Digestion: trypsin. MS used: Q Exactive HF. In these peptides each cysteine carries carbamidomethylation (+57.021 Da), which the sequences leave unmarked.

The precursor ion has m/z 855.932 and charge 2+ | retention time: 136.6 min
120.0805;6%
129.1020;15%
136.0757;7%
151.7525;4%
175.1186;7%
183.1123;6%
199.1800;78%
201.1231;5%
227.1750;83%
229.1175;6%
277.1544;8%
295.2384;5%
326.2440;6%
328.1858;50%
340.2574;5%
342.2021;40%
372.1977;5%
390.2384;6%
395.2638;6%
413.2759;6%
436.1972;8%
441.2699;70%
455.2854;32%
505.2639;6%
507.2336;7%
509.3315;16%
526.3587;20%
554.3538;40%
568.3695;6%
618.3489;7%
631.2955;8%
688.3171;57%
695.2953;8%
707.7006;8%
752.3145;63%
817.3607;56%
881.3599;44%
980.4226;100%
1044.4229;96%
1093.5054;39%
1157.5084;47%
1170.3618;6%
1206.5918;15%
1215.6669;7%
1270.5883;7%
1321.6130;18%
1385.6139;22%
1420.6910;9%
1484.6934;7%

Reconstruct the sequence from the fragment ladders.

Taking the precursor at m/z 855.932 with its charge of 2+, we get a neutral mass of 1709.849 Da.

The y-ion series, read from the C-terminus, with a start of 19.018 (water plus a proton):
y1 175.1186: +156.1008 = R
y3 436.1972: +261.0786 = perhaps C(+57.02) + T, or M(+15.99) + N (order unknown)
y4 507.2336: +71.0364 = A
y6 695.2953: +188.0617 = perhaps G + M, or S + T (order unknown)
y7 752.3145: +57.0192 = G
y8 881.3599: +129.0454 = E
y9 1044.4229: +163.0630 = Y
y10 1157.5084: +113.0855 = L/I
y11 1270.5883: +113.0799 = L/I
y12 1385.6139: +115.0256 = D
y13 1484.6934: +99.0795 = V
From the last y ion to the intact peptide (MH+): 226.16 = tentatively L/I + L/I

b series, read from the N-terminus, starting from a proton (1.007):
b2 227.1750: +226.1677 = tentatively L/I + L/I
b3 326.2440: +99.0690 = V
b4 441.2699: +115.0259 = D
b5 554.3538: +113.0839 = L/I

These singly charged ions give only part of the sequence: (226.1677 Da)VDLLYEG(188.0617 Da)A(261.0786 Da)R. Any L could be I.

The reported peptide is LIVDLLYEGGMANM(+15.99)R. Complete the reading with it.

226.1677 Da is LI, whose residues add up to 226.168.
188.0617 Da is GM, whose residues add up to 188.062.
261.0786 Da is NM(+15.99), whose residues add up to 261.078.
The peptide's calculated mass is 1709.848 Da.

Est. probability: 0.98
Annotation: 980.4226 y9-CH4SO; 1044.4229 y9; 227.1750 b2; 199.1800 a2; 441.2699 b4; 752.3145 y7; 688.3171 y7-CH4SO; 817.3607 y8-CH4SO; 328.1858 internal IVD; 1157.5084 y10; 881.3599 y8; 342.2021 internal DLL; 554.3538 b5; 1093.5054 y10-CH4SO; 1385.6139 y12; 526.3587 a5; 1321.6130 y12-CH4SO; 1206.5918 y11-CH4SO; 1420.6910 y13-CH4SO; 631.2955 y6-CH4SO; 436.1972 y3; 277.1544 internal LY; 695.2953 y6; 1270.5883 y11; 136.0757 immonium Y; 175.1186 y1; 507.2336 y4; 1484.6934 y13; 505.2639 internal DLLY; 229.1175 internal DL; 413.2759 a4; 326.2440 b3; 390.2384 internal LLY; 372.1977 y3-CH4SO; 201.1231 internal DL-CO